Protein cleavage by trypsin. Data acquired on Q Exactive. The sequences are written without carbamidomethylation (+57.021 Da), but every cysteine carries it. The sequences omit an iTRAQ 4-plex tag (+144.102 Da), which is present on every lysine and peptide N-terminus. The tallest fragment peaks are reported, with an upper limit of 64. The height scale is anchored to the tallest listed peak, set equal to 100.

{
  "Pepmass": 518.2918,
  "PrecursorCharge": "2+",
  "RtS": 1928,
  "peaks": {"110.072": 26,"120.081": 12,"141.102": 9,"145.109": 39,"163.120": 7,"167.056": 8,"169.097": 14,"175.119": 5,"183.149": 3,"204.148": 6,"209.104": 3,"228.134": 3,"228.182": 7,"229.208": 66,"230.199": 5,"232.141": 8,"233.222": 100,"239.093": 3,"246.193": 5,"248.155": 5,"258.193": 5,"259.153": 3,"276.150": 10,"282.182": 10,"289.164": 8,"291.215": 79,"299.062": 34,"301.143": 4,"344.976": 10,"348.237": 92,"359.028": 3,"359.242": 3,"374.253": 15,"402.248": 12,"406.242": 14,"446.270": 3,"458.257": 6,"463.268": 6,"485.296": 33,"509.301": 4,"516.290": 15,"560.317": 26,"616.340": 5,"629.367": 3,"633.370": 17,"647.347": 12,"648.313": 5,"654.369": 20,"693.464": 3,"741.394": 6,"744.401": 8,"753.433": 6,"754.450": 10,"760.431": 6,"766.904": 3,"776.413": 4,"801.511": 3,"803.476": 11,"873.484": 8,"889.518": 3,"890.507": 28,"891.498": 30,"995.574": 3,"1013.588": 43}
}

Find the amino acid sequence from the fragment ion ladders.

The precursor, m/z 518.2918 with charge state 2+, has neutral mass 1034.569 Da.

y ions read from the C-terminal end; the starting point is water plus a proton (19.018):
y1 291.215: +272.197 = K(+144.10)
y2 348.237: +57.022 = G
y3 463.268: +115.031 = D
y4 560.317: +97.049 = P
y5 647.347: +87.030 = S
y6 760.431: +113.084 = L/I
Last y ion to MH+: 275.15 = M with the terminal +144.10

It matches MLSPDGK, which is 1034.567 Da by calculation. These steps cannot tell L from I.

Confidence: 0.99
Annotation: y2 348.237 | y1 291.215 | whole tag 145.109 | y4 560.317 | y5 647.347 | b1 276.150 | b3-H2O 458.257 | y6 760.431 | y3 463.268 | a1 248.155